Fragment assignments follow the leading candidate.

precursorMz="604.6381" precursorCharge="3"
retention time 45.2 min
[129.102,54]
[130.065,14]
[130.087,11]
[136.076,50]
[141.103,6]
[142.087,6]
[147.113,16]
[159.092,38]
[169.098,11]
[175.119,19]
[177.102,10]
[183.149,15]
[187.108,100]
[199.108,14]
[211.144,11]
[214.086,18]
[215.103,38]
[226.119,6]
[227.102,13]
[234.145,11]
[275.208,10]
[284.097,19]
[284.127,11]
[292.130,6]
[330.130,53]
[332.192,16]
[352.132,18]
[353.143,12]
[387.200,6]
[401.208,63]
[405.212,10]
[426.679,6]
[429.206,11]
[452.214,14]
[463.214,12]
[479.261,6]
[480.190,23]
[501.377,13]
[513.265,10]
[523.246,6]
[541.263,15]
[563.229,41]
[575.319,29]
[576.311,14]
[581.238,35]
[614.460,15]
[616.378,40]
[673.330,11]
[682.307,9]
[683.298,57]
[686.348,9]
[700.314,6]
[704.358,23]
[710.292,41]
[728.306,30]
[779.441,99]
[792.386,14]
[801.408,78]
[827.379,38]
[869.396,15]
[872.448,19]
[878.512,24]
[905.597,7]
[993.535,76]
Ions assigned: 129.10 -> y1-18, 130.09 -> y1-17, 147.11 -> y1, 177.10 -> a1, 332.19 -> y3, 352.13 -> b2, 401.21 -> y8^2, 480.19 -> b3, 541.26 -> int(PEGSVA), 563.23 -> b4-18, 575.32 -> y6, 581.24 -> b4, 686.35 -> y7-18, 700.31 -> a5, 704.36 -> y7, 710.29 -> b5-18, 728.31 -> b5, 801.41 -> y8, 827.38 -> b6, 872.45 -> y9
Proposed sequence: (cam)-FM(ox)QTFVLAPEGSVANK (prob. 0.90)
Mods: carbamidomethylation on the N-terminus and oxidation on M2
Monoisotopic mass: 1810.8924 Da
Mass error: +0.1 ppm
From protein: Ras GTPase-activating protein-binding protein 1 (G3BP1, Q13283)
Protein positions: 108-123
Protein's organism: Homo sapiens

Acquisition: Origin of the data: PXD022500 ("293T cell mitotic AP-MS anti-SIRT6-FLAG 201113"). The analysed material came from Homo sapiens. Sample conditions: strain: HEK293T; material: cells; treatment: paclitaxel (mitotic arrest); time: mitosis; medium: DMEM with 10% fetal bovine serum; extract: anti-FLAG immunoprecipitation, in-gel digest. Peptides were produced with trypsin as the protease. MS instrument: Q Exactive HF | fragmentation: HCD.